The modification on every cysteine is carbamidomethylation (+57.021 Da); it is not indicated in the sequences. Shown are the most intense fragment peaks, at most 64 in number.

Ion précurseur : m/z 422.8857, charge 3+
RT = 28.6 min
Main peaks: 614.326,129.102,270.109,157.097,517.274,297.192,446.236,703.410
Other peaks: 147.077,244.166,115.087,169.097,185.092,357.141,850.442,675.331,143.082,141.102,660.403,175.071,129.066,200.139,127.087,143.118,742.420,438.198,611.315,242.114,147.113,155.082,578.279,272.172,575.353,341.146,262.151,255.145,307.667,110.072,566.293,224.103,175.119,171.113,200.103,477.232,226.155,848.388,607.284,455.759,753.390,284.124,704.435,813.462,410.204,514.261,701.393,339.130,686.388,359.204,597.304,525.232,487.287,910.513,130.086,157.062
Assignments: a2 = 157.097 | y1 = 175.119 | b2 = 185.092 | b3-H2O = 224.103 | b3 = 242.114 | y2-NH3 = 255.145 | int PGD = 270.109 | y2 = 272.172 | int DPA = 284.124 | int PAK = 297.192 | y6^2+ = 307.667 | b4-H2O = 339.130 | int GDPA = 341.146 | b4 = 357.141 | y3 = 359.204 | int PGDPA = 438.198 | y4 = 446.236 | y9^2+ = 455.759 | y5 = 517.274 | b6 = 525.232 | int PGDPAK = 566.293 | y6-NH3 = 597.304 | y6 = 614.326 | y7 = 742.420 | y8 = 813.462 | y9 = 910.513
Peptide call: SPGDPAKPASSPR
Match probability: 99%
Could also be: none
Formula: C53H87N17O19
Error: -0.9 ppm
Share of listed intensity explained: 50%
Bond coverage: 11 of 12
Protein match: Holliday junction recognition protein (HJURP, Q8NCD3)
Residues: 201-213
Residues whose order the peaks leave open: S1-P2

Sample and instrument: Sample species: Homo sapiens. Sample conditions: strain: HEK293T; material: cells; method: Q Exactive, data-dependent MS/MS. Enzymatic digestion was performed using trypsin. Tandem mass spectra were obtained by HCD.